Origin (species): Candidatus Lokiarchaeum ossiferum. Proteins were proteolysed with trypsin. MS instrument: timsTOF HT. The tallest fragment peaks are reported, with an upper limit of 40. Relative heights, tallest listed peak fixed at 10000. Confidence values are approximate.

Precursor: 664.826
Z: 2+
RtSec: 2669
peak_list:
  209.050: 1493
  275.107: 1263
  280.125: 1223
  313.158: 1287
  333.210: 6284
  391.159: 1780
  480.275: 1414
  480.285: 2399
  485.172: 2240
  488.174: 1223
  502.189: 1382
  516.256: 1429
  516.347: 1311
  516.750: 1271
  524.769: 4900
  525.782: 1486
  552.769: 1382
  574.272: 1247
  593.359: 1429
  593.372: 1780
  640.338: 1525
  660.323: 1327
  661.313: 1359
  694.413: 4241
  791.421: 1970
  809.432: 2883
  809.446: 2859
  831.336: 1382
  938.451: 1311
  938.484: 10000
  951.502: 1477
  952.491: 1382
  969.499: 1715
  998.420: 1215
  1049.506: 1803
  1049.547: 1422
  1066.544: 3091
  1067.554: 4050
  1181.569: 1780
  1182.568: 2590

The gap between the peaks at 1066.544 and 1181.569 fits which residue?
A difference of 115.025 is observed; it matches aspartate (D), residue mass 115.027.

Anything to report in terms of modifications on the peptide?
No, there is none to report.

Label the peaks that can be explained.
333.21 y3; 480.29 y4; 593.37 y5; 694.41 y6; 809.45 y7; 938.48 y8; 1066.54 y9; 1181.57 y10; 391.16 b3; 791.42 y7-H2O; 1049.51 y9-NH3; 524.77 y9-H2O 2+; 502.19 b4-H2O; 831.34 b7-H2O; 1067.55 y9 13C; 1182.57 y10 13C

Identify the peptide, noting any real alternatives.
* FDQEDTLFSVK 99%